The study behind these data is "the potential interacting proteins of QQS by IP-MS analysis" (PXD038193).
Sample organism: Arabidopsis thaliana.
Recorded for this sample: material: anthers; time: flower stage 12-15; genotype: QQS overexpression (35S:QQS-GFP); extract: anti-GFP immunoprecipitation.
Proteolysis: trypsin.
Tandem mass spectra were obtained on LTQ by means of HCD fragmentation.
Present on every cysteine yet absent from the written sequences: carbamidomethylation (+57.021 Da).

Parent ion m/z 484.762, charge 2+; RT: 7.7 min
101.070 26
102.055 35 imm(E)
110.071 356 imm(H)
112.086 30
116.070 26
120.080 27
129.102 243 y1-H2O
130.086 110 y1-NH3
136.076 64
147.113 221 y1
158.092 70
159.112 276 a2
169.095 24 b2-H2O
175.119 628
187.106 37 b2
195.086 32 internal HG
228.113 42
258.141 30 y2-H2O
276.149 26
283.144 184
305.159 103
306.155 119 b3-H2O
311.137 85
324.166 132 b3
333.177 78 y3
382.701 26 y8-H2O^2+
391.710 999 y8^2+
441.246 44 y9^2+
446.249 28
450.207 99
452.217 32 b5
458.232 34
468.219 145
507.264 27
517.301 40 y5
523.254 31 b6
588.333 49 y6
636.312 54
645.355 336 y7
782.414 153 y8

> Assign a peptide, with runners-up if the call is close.
SVHGAALGEK
Certainty: 99%
Close rivals: none in contention